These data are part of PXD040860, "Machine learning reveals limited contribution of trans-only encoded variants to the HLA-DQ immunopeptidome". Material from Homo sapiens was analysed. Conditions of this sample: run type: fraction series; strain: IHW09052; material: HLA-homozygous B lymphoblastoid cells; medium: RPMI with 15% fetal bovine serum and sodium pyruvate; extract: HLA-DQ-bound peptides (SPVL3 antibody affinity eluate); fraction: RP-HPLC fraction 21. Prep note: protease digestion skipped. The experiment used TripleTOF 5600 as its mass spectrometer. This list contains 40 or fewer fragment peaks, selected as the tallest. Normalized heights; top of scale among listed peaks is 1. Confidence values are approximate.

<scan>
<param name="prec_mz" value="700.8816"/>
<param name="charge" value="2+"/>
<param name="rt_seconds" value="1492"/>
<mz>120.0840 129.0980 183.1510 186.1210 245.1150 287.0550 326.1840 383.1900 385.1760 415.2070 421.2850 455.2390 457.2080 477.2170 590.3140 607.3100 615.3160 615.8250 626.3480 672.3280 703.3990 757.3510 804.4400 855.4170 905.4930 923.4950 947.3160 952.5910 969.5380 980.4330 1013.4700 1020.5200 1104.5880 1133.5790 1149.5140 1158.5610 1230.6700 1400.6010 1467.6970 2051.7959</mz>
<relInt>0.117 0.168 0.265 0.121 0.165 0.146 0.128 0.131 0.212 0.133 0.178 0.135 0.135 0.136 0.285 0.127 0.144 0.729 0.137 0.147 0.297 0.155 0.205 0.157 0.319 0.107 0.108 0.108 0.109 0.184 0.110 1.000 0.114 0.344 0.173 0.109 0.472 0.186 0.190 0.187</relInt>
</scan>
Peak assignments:
y4: 477.2170
y5 +I: 590.3140
y6 +I: 703.3990
y7 +T: 804.4400
y8 +T: 905.4930
y9 +D: 1020.5200
y10 +I: 1133.5790
y11 +P: 1230.6700
y11^2: 615.8250
y11-NH3^2: 607.3100
Assignment: AVPIDTTIIMNGR 99%
Modified residues: none
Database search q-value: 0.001
Species: Homo sapiens
Measured neutral mass: 1399.749 Da